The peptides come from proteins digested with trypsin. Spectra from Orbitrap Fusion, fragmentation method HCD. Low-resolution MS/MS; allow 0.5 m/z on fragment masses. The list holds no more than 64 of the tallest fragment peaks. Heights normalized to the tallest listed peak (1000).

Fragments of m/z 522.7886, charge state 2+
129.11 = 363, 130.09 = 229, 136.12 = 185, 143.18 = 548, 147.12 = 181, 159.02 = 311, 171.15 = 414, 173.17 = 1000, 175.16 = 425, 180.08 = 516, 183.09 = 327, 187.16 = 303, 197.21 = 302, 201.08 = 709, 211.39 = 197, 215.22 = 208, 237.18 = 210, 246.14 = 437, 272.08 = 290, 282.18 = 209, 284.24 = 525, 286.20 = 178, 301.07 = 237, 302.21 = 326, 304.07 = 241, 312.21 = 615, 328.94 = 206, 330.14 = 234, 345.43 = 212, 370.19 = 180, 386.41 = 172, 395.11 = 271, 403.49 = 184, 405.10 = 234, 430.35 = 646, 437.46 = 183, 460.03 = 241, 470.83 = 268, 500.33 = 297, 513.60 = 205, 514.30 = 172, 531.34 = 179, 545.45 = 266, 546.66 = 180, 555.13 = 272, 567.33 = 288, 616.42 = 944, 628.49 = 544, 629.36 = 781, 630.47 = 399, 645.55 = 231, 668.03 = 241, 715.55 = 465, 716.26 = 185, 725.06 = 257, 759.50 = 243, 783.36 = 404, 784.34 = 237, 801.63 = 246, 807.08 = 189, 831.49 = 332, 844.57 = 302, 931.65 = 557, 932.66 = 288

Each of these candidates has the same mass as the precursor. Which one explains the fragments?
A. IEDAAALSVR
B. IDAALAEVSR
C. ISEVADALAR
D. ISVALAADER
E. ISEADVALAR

C (ISEVADALAR). Matching b and y ions: 5 for A, 4 for B, 11 for C, 6 for D and 8 for E.

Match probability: 0.99
Ions assigned: a2 (173.17); y1 (175.16); b2-18 (183.09); b2 (201.08); y2 (246.14); a3 (302.21); b3-18 (312.21); b3 (330.14); y4 (430.35); b5 (500.33); y5 (545.45); y6 (616.42); y7 (715.55); y8 (844.57); y9 (931.65); y9 iso1 (932.66)